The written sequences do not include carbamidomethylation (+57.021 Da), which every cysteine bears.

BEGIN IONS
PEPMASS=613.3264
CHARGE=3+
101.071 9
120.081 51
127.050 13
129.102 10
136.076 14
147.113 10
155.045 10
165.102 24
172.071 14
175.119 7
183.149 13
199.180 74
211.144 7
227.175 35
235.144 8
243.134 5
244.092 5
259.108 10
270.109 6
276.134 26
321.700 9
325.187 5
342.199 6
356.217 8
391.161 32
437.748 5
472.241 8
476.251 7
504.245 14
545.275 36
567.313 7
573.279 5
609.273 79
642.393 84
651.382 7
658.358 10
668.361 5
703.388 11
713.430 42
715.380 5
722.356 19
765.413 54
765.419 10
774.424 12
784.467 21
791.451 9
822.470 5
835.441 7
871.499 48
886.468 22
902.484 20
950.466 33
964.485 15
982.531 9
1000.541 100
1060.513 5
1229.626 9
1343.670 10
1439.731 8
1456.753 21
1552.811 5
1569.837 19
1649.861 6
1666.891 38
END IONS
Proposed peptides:
  GNPLLNHQAQPTSFSVK: 0.90
PTMs: none
Elemental formula: C81H128N24O25
Backbone bonds with an ion: 9 of 16
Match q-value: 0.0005
Order not fixed by the main ion series: G1-N2, H7-Q10, S13-V16
Assigned peaks: 101.071 [Imm-Q], 120.081 [Imm-F], 129.102 [y1-H2O], 147.113 [y1], 155.045 [b2-NH3], 172.071 [b2], 325.187 [NPL internal], 567.313 [y5], 668.361 [y6], 703.388 [PLLNHQ internal], 765.413 [y7], 1229.626 [y11], 1343.670 [y12], 1439.731 [y13-NH3], 1456.753 [y13], 1552.811 [y14-NH3], 1569.837 [y14], 1649.861 [y15-NH3], 1666.891 [y15]

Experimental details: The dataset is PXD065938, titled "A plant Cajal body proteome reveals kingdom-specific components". Source species: Nicotiana benthamiana. Sample conditions: material: leaf nuclear fractions and isolated Cajal bodies; extract: fluorescence-activated sorted nuclei and particles, crosslink reversed; method: label-free, Orbitrap Exploris 480, top20 HCD; pooled peak list. The proteins were cleaved with trypsin. Charge deconvolution was applied to those fragments whose charge was readable.